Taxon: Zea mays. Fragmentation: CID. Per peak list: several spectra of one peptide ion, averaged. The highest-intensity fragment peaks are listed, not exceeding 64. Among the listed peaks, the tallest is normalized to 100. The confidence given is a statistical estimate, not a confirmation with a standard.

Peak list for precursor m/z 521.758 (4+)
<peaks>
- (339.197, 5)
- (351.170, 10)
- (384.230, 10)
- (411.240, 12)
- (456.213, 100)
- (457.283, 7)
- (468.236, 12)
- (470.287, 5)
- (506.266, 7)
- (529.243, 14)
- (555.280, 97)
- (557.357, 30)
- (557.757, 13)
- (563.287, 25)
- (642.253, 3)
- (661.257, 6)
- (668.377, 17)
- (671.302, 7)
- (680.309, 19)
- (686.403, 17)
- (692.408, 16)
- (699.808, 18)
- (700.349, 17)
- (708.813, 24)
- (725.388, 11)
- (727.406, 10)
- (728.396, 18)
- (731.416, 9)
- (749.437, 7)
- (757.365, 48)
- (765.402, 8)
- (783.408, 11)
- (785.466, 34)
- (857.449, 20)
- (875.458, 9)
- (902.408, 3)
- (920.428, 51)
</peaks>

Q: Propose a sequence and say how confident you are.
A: SRPDVLGSGTGHYGHGSIMR
Estimated confidence: near certain

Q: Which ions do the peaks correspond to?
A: 506.266 y4 | 563.287 y5 | 700.349 y6 | 757.365 y7 | 920.428 y8 | 529.243 y9++ | 557.757 y10++ | 680.309 y13++ | 708.813 y14++ | 456.213 b4 | 555.280 b5 | 725.388 b7 | 902.408 y8-H2O | 671.302 y13-H2O++ | 699.808 y14-H2O++